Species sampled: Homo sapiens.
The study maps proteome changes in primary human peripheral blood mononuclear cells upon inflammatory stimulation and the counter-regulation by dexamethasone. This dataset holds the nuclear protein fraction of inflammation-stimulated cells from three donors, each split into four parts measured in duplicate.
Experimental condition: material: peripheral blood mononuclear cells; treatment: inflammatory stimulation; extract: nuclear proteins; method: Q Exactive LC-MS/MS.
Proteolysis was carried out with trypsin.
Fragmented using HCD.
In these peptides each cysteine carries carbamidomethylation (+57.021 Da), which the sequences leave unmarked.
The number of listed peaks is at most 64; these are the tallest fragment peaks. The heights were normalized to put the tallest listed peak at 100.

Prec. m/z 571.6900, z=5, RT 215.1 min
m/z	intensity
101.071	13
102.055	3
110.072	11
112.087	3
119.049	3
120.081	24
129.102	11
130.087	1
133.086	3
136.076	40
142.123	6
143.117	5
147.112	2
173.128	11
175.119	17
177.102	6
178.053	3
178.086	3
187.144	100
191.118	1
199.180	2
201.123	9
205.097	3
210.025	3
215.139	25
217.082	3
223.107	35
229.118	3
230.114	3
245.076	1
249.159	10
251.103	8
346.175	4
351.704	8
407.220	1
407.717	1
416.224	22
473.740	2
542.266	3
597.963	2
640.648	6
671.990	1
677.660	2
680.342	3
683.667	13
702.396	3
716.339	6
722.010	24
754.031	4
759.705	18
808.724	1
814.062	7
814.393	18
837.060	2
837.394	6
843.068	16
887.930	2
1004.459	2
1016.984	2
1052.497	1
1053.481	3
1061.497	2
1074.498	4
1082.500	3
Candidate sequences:
#1 TIISYIDEQFERYLHDESGLNRR (0.99)
Mods: none
Monoisotopic mass: 2853.4046 Da
Mass error: +3.2 ppm
Intensity explained: 81%
Bond coverage: 14 of 22
From protein: Septin-2 (SEPTIN2, Q15019)
Precursor neutral mass: 2853.414 Da
Labelled peaks: {"101.07": "Q immonium", "102.06": "E immonium", "110.07": "H immonium", "112.09": "R-NH3 immonium", "120.08": "F immonium", "136.08": "Y immonium", "173.13": "int IS-CO", "175.12": "y1", "187.14": "a2", "201.12": "int IS", "215.14": "b2", "217.08": "int ES", "223.11": "int SY-CO", "229.12": "int ID", "245.08": "int DE", "251.10": "int SY", "351.70": "y6++", "407.22": "y7-H2O++", "407.72": "y7-NH3++", "416.22": "y7++", "473.74": "y8++", "542.27": "y9++", "597.96": "y14+++", "640.65": "y15+++", "680.34": "y11++", "683.67": "y16+++", "702.40": "y6", "722.01": "y17+++", "759.71": "y18+++", "814.06": "y19+++", "814.39": "y13-NH3++", "843.07": "y20+++", "887.93": "y14-NH3++", "1082.50": "y17++"}